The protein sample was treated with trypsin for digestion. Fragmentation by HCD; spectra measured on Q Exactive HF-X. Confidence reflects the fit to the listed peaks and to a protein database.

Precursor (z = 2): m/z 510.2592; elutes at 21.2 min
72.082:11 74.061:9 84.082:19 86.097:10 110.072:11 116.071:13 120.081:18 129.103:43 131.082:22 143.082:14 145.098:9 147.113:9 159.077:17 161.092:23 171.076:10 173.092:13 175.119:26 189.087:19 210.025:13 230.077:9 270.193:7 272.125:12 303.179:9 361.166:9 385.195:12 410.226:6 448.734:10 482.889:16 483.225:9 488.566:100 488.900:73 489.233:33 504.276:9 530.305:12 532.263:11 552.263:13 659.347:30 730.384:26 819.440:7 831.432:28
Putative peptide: STTAENIQR
Probability correct: 99%
Modified residues: none
Error: -0.5 ppm
Intensity explained: 28%
Cleavages seen: 6 of 8
Neutral mass: 1018.504 Da
Residues whose order the peaks leave open: S1-T2, N6-I7
Annotation: 74.061 (imm T) | 86.097 (imm L/I) | 161.092 (a2) | 171.076 (b2-H2O) | 175.119 (y1) | 189.087 (b2) | 272.125 (b3-H2O) | 303.179 (y2) | 530.305 (y4) | 659.347 (y5) | 730.384 (y6) | 831.432 (y7)